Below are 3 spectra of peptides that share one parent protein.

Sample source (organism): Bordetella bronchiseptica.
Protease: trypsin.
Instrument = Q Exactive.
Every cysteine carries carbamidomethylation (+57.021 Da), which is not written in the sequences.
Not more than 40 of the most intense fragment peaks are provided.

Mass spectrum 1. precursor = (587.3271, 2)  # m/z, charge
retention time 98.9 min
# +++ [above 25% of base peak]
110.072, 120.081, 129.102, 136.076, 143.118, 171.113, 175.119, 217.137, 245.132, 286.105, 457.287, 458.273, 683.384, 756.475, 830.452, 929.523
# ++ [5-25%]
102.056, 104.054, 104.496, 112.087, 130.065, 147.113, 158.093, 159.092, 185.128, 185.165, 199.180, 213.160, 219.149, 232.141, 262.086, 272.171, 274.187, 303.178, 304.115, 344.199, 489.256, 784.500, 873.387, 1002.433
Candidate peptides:
1. MLVFPEGKPR (confident)
Marked peaks:
ion	m/z
imm. E	102.056
imm. M	104.054
imm. R-NH3	112.087
imm. F	120.081
y1-NH3	158.093
y1	175.119
internal LV-CO	185.165
internal LV	213.160
a2	217.137
b2	245.132
y2	272.171
b3	344.199
y4	457.287
y6	683.384
y7	830.452
y8	929.523

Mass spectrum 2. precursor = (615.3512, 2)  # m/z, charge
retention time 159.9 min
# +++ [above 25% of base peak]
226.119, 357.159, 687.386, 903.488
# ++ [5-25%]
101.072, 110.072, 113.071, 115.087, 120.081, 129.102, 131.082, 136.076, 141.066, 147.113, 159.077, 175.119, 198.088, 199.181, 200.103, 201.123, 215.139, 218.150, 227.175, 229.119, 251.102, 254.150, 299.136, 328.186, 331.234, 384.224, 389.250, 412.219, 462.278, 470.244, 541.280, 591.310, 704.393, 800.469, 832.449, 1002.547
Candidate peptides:
1. GTGTLIPQMLAK (confident)
Marked peaks:
ion	m/z
imm. Q	101.072
y1-H2O	129.102
a2	131.082
b2-H2O	141.066
y1	147.113
b2	159.077
b3-H2O	198.088
y2-NH3	201.123
y2	218.150
b4-H2O	299.136
y3	331.234
internal PQM	357.159
b5-H2O	412.219
y4	462.278
internal IPQM	470.244
internal PQMLA	541.280
y6	687.386
y7	800.469
Looks chimeric with: LDVAQISDITR, charge 2, m/z 615.84; its peaks: y1 175.119, b2 229.119, b3 328.186, y3 389.250, y5 591.310, y6 704.393, y7 832.449, y8 903.488

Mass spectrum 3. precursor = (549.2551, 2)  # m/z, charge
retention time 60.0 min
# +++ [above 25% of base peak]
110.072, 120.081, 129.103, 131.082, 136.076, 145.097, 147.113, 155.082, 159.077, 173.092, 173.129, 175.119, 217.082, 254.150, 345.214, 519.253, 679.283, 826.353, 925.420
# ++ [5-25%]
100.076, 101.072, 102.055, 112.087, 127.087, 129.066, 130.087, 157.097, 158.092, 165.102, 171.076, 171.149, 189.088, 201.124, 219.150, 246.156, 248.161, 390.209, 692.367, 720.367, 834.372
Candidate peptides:
1. ATVFCETNR (confident)
Marked peaks:
ion	m/z
imm. E	102.055
imm. R-NH3	112.087
imm. F	120.081
a2	145.097
b2-H2O	155.082
y1-NH3	158.092
b2	173.092
internal TV-CO	173.129
y1	175.119
internal TV	201.124
b3-H2O	254.150
y3	390.209
y4	519.253
y5	679.283
y6	826.353
y7	925.420

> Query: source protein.
NMT1/THI5-like protein (L490_0930, A0ABR4RGM3).

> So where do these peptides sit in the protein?
GTGTLIPQMLAK (70-81), ATVFCETNR (244-252), MLVFPEGKPR (290-299).

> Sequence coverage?
Covered residues: 31/358 (9%).